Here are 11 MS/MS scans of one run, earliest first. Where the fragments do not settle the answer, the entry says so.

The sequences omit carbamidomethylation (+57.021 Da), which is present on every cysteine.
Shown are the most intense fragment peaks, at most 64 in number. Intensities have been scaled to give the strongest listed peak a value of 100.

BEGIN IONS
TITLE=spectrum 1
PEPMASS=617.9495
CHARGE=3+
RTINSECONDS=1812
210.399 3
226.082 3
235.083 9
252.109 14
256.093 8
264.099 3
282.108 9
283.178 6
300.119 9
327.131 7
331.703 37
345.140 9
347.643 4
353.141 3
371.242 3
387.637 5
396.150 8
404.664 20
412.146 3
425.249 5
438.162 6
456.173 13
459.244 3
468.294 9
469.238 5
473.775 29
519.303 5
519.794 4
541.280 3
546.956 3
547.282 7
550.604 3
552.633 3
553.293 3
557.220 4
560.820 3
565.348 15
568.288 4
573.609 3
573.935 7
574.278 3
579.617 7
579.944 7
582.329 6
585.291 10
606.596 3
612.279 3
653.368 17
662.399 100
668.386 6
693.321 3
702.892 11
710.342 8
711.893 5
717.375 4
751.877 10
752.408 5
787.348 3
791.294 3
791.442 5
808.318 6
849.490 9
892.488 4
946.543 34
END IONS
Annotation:
582.329	y5
653.368	y6
849.490	y8
425.249	y8 2+
946.543	y9
473.775	y9 2+
717.375	y13 2+
252.109	b2
668.386	y13-H3PO4 2+
751.877	y14-H3PO4 2+
235.083	b2-NH3
808.318	b7-H3PO4
404.664	b7-H3PO4 2+
585.291	precursor-H3PO4 3+
612.279	precursor-NH3 3+
Assignment: NHS[Phospho]GSR[Label:13C(6)]T[Phospho]PPVALNSSR[Label:13C(6)], probability 0.55 or NHS[Phospho]GS[Phospho]R[Label:13C(6)]TPPVALNSSR[Label:13C(6)], probability 0.35

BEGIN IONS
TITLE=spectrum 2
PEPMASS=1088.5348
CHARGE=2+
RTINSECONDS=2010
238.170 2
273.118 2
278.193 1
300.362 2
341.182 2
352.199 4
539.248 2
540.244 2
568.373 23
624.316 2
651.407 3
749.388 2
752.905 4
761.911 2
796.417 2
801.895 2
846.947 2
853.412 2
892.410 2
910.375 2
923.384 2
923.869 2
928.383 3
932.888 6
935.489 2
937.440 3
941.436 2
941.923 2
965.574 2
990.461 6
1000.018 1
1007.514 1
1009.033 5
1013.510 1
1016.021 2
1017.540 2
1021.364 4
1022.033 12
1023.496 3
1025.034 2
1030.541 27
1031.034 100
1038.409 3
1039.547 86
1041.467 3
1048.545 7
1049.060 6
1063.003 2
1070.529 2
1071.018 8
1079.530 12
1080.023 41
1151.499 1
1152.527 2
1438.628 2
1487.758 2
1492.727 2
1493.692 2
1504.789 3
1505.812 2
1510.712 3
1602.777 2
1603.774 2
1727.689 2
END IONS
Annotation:
568.373	y4
749.388	y5
935.489	y7
1602.777	y13
801.895	y13 2+
273.118	b3
651.407	y5-H3PO4
965.574	y8-H3PO4
752.905	y13-H3PO4 2+
796.417	y14-H3PO4 2+
846.947	y15-H3PO4 2+
853.412	b9-NH3
1510.712	b15-H3PO4
1039.547	precursor-H3PO4 2+
1079.530	precursor-H2O 2+
1080.023	precursor-NH3 2+
540.244	internal PQANE
1603.774	y13 iso1
Assignment: QGSITSPQANEQSVT[Phospho]PQR[Label:13C(6)]R[Label:13C(6)], probability 0.90

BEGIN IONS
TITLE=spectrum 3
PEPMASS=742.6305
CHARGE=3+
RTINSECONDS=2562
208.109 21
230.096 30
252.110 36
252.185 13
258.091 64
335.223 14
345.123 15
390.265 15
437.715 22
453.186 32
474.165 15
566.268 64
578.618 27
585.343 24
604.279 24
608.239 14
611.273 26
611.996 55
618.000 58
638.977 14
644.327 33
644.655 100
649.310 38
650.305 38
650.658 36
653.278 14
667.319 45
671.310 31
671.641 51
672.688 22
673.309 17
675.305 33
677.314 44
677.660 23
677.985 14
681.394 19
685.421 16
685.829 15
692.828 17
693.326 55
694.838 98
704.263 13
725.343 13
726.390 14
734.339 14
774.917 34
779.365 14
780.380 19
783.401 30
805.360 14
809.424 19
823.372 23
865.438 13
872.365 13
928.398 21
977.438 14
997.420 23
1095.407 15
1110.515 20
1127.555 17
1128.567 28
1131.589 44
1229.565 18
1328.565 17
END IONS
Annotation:
252.185	y2
928.398	y8
1095.407	y9
653.278	y11 2+
252.110	b2
453.186	b4
566.268	b5
667.319	b6
335.223	y3-CH4SO
997.420	y9-H3PO4
1110.515	y10-H3PO4
604.279	y11-H3PO4 2+
649.310	b6-H2O
823.372	b8-H3PO4
Assignment: HNSNITSS[Phospho]PLS[Phospho]GDENNM[Oxidation]TK[Label:2H(4)], probability 0.65 or HNSNITS[Phospho]SPLS[Phospho]GDENNM[Oxidation]TK[Label:2H(4)], probability 0.30

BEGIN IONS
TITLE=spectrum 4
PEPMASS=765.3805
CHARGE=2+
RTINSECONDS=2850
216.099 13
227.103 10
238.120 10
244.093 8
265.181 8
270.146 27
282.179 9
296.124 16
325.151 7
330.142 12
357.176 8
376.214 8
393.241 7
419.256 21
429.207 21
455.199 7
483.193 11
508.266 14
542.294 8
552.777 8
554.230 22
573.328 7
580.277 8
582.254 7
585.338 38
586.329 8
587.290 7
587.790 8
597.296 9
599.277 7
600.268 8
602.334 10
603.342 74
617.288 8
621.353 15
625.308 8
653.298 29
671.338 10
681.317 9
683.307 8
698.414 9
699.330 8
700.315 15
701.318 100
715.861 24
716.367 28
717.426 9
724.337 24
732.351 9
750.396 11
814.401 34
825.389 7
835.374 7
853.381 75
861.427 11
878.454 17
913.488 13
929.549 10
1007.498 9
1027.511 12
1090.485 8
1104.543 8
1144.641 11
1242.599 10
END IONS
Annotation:
701.318	y6
814.401	y7
1027.511	y9
1242.599	y11
671.338	y12 2+
617.288	b6
419.256	y4-H3PO4
603.342	y6-H3PO4
683.307	y6-H2O
270.146	b3-H2O
357.176	b4-H2O
599.277	b6-H2O
600.268	b6-NH3
699.330	b7-NH3
330.142	internal SQN
429.207	internal VSQN
Assignment: TSVSQNVIPSS[Phospho]AQK[Label:2H(4)], probability 0.90 or TSVSQNVIPS[Phospho]SAQK[Label:2H(4)], probability 0.10

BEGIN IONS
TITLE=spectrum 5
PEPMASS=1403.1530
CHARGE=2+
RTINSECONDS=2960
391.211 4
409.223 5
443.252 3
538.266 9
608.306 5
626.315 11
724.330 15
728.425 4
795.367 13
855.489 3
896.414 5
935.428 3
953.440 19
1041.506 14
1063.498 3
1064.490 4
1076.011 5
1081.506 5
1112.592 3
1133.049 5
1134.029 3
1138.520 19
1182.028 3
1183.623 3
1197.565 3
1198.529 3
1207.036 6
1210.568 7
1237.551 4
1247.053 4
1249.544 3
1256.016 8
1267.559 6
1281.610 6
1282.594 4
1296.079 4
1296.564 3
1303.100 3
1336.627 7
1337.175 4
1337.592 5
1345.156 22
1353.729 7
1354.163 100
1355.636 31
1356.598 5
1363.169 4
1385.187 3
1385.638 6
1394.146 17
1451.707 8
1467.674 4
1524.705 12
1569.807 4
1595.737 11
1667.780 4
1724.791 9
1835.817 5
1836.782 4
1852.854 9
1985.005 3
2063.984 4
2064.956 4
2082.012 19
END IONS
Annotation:
409.223	y3
538.266	y4
724.330	y6
795.367	y7
896.414	y8
953.440	y9
1138.520	y11
1267.559	y12
1467.674	y14
1524.705	y15
1595.737	y16
2082.012	y20
1182.028	y22 2+
1296.079	y24 2+
443.252	b4
1210.568	b10
1281.610	b11
1451.707	b13
1667.780	b15
1724.791	b16
1852.854	b17
391.211	y3-H2O
935.428	y9-H2O
1249.544	y12-H2O
1076.011	y21-H3PO4 2+
1133.049	y22-H3PO4 2+
1197.565	y23-H3PO4 2+
1237.551	y23-H2O 2+
1337.592	y25-H2O 2+
626.315	b6-H3PO4
855.489	b8-H3PO4
1064.490	b9-NH3
1112.592	b10-H3PO4
1183.623	b11-H3PO4
1353.729	b13-H3PO4
1569.807	b15-H3PO4
1835.817	b17-NH3
2063.984	b20-H2O
2064.956	b20-NH3
1354.163	precursor-H3PO4 2+
1394.146	precursor-H2O 2+
Assignment: LTVENS[Phospho]PK[Label:2H(4)]QEAGISEGQGTAGEEEEK[Label:2H(4)], probability 0.99

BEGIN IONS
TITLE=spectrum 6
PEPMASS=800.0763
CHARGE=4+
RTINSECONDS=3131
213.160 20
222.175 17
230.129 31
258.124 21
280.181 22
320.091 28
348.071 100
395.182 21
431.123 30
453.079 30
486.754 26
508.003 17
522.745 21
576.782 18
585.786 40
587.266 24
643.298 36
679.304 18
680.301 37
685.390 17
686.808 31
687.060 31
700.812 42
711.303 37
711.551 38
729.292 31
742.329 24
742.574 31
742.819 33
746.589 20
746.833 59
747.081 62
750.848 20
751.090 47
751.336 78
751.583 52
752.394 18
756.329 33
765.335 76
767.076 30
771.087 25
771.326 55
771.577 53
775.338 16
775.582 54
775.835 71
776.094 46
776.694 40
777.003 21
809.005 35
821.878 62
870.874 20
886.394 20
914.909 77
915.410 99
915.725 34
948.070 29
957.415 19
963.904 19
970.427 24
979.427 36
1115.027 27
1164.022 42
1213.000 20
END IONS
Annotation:
280.181	y2
685.390	y5
486.754	y8 2+
870.874	y14 2+
963.904	y16 2+
258.124	b2
395.182	b3
729.292	b12 2+
585.786	y10-H3PO4 2+
643.298	y11-H3PO4 2+
700.812	y12-H3PO4 2+
765.335	y13-H3PO4 2+
821.878	y14-H3PO4 2+
886.394	y15-H3PO4 2+
914.909	y16-H3PO4 2+
979.427	y17-H3PO4 2+
522.745	b9-H3PO4 2+
587.266	b10-H3PO4 2+
680.301	b12-H3PO4 2+
230.129	a2
775.582	precursor-H3PO4 4+
775.835	precursor-H3PO4 4+ iso1
915.410	y16-H3PO4 2+ iso1
Assignment: WAHDK[Label:2H(4)]FS[Phospho]GEEGEIEDDES[Phospho]GTENR[Label:13C(6)]EEK[Label:2H(4)], probability 0.90 or WAHDK[Label:2H(4)]FS[Phospho]GEEGEIEDDESGT[Phospho]ENR[Label:13C(6)]EEK[Label:2H(4)], probability 0.05

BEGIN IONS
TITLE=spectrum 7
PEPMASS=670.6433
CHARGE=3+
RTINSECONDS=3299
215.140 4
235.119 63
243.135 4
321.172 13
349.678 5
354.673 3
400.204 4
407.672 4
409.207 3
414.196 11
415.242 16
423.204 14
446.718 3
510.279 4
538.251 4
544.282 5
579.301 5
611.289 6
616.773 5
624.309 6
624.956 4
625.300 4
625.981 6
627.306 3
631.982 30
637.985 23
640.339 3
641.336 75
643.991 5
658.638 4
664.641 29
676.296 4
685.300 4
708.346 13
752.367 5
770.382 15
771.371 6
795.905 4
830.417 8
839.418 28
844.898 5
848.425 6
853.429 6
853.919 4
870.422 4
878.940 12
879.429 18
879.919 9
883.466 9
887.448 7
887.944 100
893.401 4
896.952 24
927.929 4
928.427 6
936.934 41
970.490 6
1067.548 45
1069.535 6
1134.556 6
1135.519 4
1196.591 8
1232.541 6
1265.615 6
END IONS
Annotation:
415.242	y3
544.282	y4
641.336	y5
321.172	y5 2+
770.382	y6
883.466	y7
970.490	y8
1067.548	y9
1196.591	y10
844.898	y13 2+
936.934	y15 2+
624.956	y15 3+
235.119	b2
407.672	b6 2+
685.300	b11 2+
624.309	y5-NH3
752.367	y6-H2O
1265.615	y11-H3PO4
795.905	y13-H3PO4 2+
839.418	y14-H3PO4 2+
887.944	y15-H3PO4 2+
927.929	y15-H2O 2+
928.427	y15-NH3 2+
423.204	b7-H3PO4 2+
676.296	b11-H2O 2+
637.985	precursor-H3PO4 3+
664.641	precursor-H2O 3+
215.140	internal LE-CO
243.135	internal LE
510.279	internal PSYR[Label:13C(6)]
Assignment: HPSYR[Label:13C(6)]S[Phospho]EPSLEPESFR[Label:13C(6)], probability 0.95

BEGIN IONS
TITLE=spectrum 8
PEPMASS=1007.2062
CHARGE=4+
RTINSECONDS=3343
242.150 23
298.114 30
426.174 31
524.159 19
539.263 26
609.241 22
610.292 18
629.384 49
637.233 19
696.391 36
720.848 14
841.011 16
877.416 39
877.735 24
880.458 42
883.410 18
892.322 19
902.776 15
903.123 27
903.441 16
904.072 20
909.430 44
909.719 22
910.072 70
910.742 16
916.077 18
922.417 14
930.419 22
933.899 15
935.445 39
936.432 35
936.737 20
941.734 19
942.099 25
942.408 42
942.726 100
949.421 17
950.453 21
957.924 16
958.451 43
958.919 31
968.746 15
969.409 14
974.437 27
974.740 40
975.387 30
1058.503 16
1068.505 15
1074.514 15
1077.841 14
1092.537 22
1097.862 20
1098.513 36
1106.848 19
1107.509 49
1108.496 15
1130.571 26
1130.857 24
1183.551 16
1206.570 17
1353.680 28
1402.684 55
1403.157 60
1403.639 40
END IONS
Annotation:
629.384	y5
950.453	y8
1092.537	y10
1206.570	y11
720.848	y13 2+
922.417	y17 2+
1183.551	y22 2+
1402.684	y27 2+
935.445	y27 3+
1077.841	y31 3+
1106.848	y32 3+
524.159	b4
637.233	b5
1074.514	y10-H2O
1353.680	y27-H3PO4 2+
298.114	b3-H3PO4
426.174	b4-H3PO4
539.263	b5-H3PO4
610.292	b6-H3PO4
609.241	a5
Assignment: NNS[Phospho]QIASGQNQPQAAAGSHQLSMGQPHNAAGPS[Phospho]PHTLR[Label:13C(6)], probability 0.90

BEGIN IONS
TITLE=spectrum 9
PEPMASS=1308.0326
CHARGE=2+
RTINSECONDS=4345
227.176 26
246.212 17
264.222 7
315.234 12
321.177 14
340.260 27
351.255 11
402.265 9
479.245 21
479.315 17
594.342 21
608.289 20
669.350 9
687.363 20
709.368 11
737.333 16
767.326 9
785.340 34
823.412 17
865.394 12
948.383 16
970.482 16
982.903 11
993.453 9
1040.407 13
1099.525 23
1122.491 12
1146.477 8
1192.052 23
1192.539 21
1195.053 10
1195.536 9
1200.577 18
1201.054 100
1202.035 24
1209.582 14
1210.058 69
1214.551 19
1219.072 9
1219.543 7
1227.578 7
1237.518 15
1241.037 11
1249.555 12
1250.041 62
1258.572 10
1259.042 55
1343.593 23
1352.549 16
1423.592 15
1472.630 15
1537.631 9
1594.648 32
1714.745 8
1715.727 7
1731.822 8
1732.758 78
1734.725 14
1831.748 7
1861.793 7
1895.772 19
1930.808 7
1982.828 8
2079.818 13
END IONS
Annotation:
264.222	y2
351.255	y3
479.315	y4
594.342	y5
709.368	y6
823.412	y7
970.482	y8
1099.525	y9
1214.551	y10
1343.593	y11
1472.630	y12
1732.758	y14
1861.793	y15
246.212	b2
1714.745	y14-H2O
1715.727	y14-NH3
1930.808	y16-H3PO4
315.234	b3-H3PO4
402.265	b4-H3PO4
785.340	b7-H3PO4
1259.042	precursor-H3PO4 2+
Assignment: K[Label:2H(4)]LS[Phospho]SSS[Phospho]EPYEEDEFNDDQSIK[Label:2H(4)], probability 0.35 or K[Label:2H(4)]LS[Phospho]SS[Phospho]SEPYEEDEFNDDQSIK[Label:2H(4)], probability 0.25 or K[Label:2H(4)]LSS[Phospho]SS[Phospho]EPYEEDEFNDDQSIK[Label:2H(4)], probability 0.15 or K[Label:2H(4)]LSSS[Phospho]S[Phospho]EPYEEDEFNDDQSIK[Label:2H(4)], probability 0.10

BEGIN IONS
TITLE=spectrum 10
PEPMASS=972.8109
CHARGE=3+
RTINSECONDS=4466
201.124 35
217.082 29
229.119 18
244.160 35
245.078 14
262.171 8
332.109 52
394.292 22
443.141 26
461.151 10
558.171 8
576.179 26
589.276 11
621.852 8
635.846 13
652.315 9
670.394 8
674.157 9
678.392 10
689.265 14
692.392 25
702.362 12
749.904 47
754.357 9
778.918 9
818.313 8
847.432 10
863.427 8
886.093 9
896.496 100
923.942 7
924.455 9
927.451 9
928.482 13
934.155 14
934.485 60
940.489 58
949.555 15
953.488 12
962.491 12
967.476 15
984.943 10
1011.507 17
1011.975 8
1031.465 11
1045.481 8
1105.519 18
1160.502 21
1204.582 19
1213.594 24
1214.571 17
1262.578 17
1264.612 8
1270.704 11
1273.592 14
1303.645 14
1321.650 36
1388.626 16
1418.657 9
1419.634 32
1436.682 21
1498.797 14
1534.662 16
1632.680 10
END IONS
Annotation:
670.394	y6
896.496	y8
1011.507	y9
1419.634	y13
262.171	b2
394.292	b3
949.555	b8
1270.704	b11
635.846	b11 2+
692.392	b12 2+
1160.502	y10-H2O
1264.612	y12-H3PO4
1321.650	y13-H3PO4
244.160	b2-H2O
Assignment: K[Label:2H(4)]EK[Label:2H(4)]PELSEPSHLNGPSS[Phospho]DPEAAFLSR[Label:13C(6)], probability 0.55 or K[Label:2H(4)]EK[Label:2H(4)]PELSEPSHLNGPS[Phospho]SDPEAAFLSR[Label:13C(6)], probability 0.30

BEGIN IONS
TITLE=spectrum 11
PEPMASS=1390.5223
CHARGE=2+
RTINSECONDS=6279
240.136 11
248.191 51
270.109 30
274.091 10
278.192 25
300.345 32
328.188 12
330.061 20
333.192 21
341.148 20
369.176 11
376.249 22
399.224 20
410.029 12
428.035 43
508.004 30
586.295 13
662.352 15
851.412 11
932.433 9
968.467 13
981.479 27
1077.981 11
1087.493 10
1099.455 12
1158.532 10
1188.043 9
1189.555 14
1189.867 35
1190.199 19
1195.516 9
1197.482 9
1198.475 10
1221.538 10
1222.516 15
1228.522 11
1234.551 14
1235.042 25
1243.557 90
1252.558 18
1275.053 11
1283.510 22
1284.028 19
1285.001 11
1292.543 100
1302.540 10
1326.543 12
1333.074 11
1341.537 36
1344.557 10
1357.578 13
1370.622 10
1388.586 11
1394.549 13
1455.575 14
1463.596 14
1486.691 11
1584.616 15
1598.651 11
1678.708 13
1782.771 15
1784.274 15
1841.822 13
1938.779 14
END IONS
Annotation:
333.192	y2
662.352	y5
1197.482	b10
1326.543	b11
1455.575	b12
1584.616	b13
1357.578	b12-H3PO4
1341.537	precursor-H3PO4 2+
1198.475	b10 iso1
Assignment: S[Phospho]EDSLLRNSDEEES[Phospho]AS[Phospho]ESELWK, probability 0.60

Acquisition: In terms of species, the sample is from Homo sapiens. The sample: strain: Jurkat (CD22BBz CAR clone) co-incubated with NALM6; material: cells; time: 15 min co-incubation; extract: phosphopeptides (TiO2 and Fe-NTA enrichment); fraction: high pH fraction 6. The protease used was trypsin. Fragmentation was carried out by HCD, with Q Exactive HF-X as the instrument.